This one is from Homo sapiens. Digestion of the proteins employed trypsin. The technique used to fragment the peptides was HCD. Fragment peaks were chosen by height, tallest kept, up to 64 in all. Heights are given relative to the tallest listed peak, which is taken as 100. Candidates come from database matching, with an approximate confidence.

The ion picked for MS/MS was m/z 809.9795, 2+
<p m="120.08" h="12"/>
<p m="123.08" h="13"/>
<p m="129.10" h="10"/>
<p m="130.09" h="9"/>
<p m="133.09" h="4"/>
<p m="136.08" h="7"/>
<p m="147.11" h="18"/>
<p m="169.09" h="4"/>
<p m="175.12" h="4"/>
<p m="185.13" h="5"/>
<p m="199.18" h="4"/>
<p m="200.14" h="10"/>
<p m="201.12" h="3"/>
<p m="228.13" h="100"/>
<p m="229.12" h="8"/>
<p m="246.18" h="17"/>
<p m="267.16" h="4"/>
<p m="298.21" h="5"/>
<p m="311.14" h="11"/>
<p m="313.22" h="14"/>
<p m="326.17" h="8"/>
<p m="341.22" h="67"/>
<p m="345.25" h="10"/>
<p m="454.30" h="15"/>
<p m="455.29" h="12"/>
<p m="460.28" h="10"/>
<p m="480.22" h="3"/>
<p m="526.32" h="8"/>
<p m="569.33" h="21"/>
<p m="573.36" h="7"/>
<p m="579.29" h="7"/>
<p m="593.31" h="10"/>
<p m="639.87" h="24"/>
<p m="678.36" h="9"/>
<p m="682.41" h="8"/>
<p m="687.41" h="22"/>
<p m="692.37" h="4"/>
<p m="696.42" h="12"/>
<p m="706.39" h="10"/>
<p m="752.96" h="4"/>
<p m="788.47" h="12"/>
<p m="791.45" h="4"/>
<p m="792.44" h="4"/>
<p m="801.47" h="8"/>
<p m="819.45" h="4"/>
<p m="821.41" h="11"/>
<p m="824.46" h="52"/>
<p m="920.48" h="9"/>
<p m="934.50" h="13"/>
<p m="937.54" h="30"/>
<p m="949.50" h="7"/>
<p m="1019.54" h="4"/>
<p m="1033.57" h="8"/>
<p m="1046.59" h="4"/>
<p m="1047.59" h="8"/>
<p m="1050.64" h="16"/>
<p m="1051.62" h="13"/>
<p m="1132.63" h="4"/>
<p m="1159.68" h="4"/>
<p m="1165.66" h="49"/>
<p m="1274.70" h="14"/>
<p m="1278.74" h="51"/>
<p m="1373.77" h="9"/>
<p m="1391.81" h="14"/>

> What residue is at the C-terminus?
Lysine (K).

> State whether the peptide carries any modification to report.
Yes. To report: carbamylation on the N-terminus.

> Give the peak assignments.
[(129.10, "y1-18"), (130.09, "y1-17"), (147.11, "y1"), (200.14, "a2"), (201.12, "internal-LD-28"), (228.13, "b2"), (229.12, "internal-LD"), (246.18, "y2"), (313.22, "a3"), (341.22, "b3"), (345.25, "y3"), (454.30, "b4"), (460.28, "y4"), (480.22, "internal-HNID"), (569.33, "b5"), (573.36, "y5"), (639.87, "y11(2+)"), (682.41, "b6"), (687.41, "y6"), (696.42, "y12(2+)"), (752.96, "y13(2+)"), (801.47, "precursor-17(2+)"), (824.46, "y7"), (937.54, "y8"), (1046.59, "b9"), (1050.64, "y9"), (1159.68, "b10"), (1165.66, "y10"), (1274.70, "b11"), (1278.74, "y11"), (1373.77, "b12"), (1391.81, "y12")]

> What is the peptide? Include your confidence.
1. [+43.0058]-ALILDIIHNIDVVK, probability 0.99